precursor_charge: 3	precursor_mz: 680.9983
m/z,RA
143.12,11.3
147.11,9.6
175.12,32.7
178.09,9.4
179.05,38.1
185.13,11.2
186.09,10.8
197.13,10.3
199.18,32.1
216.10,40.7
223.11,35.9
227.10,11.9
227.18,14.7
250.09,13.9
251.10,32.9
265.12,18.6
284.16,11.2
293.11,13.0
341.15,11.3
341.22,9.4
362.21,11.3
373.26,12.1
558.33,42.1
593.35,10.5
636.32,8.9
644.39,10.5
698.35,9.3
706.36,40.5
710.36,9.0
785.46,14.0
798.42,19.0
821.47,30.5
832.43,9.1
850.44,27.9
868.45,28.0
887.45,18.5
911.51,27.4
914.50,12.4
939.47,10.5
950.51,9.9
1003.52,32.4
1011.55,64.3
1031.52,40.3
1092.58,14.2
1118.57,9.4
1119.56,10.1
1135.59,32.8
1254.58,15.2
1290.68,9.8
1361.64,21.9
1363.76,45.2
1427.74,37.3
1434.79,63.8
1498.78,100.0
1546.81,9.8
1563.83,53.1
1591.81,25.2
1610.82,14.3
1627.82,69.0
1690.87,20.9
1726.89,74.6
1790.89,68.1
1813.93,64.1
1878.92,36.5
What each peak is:
y1 +R: 175.12
y3 +VV: 373.26
y5 +RD: 644.39
y12: 1427.74
y13 +A: 1498.78
y14 +E: 1627.82
y15 +Y: 1790.89
y16^2 +S: 939.47
b2 +YS: 251.10
y13-CH4SO: 1434.79
y14-CH4SO: 1563.83
y14-NH3: 1610.82
y15-CH4SO: 1726.89
y16-CH4SO: 1813.93
a2: 223.11
Proposed peptide: YSYEASLM[Oxidation]ALHDRDVVR
Confidence in the match: 99%
Precursor mass error: -0.2 ppm
Intensity explained: 41%
Bond coverage: 8 of 16
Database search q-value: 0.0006
From protein: Formate acetyltransferase (pflB, A0A156SJI7)
Organism: Enterobacter cloacae
Precursor neutral mass: 2039.973 Da
Residues the ladder does not order: S6-D12, R13-D14

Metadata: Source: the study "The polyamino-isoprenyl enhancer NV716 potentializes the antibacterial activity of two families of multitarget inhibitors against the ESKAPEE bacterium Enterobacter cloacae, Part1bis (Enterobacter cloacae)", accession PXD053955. This sample is of Enterobacter cloacae origin. The peptides come from proteins digested with trypsin. What were the spectra measured on? Q Exactive Plus. Processing: isotope clusters collapsed and converted to charge 1; other peaks left as measured.